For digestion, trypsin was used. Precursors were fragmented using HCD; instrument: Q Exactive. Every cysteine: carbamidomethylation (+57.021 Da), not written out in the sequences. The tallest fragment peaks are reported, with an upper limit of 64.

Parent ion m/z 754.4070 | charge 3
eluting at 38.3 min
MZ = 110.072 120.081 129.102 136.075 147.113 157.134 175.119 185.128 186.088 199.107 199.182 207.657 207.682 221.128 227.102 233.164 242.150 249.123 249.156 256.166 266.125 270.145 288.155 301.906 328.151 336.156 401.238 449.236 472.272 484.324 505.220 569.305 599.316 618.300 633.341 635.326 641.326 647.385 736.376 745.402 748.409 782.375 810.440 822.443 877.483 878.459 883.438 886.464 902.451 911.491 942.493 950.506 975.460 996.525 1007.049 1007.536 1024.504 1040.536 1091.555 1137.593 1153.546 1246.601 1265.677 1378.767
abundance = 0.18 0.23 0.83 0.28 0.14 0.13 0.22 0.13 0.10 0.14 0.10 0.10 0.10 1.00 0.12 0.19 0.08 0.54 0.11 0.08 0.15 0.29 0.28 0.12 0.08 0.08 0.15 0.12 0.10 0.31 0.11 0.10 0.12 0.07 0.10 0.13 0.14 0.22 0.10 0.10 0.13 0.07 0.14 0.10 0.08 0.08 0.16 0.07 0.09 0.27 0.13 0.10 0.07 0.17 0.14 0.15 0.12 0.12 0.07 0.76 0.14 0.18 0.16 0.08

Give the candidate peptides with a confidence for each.
TFLQQHQIKPETYYPIVR
Confidence in the match: 0.99

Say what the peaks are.
175.12 y1 +R | 484.32 y4 +PIV | 647.39 y5 +Y | 810.44 y6 +Y | 911.49 y7 +T | 1040.54 y8 +E | 1137.59 y9 +P | 569.31 y9 2+ | 1265.68 y10 +K | 633.34 y10 2+ | 1378.77 y11 +I | 822.44 y13 2+ +HQ | 886.46 y14 2+ +Q | 950.51 y15 2+ +Q | 1007.05 y16 2+ +L | 249.12 b2 +TF | 883.44 b7 | 996.53 b8 +I | 745.40 y12-NH3 2+ | 877.48 y14-H2O 2+ | 221.13 a2 | 748.41 p-H2O 3+ | 199.11 int PE-CO | 227.10 int PE | 242.15 int LQ | 266.13 int QH | 328.15 int PET | 110.07 imm. H | 120.08 imm. F | 136.08 imm. Y

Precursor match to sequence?
m/z (calc) = 754.4074; error = -0.6 ppm.

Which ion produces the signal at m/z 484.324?
Peak m/z 484.324 -> y4: the last 4 residues (PIVR), charge 1+.

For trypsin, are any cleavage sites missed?
The peptide contains none.

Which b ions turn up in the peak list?
b2, b7 and b8.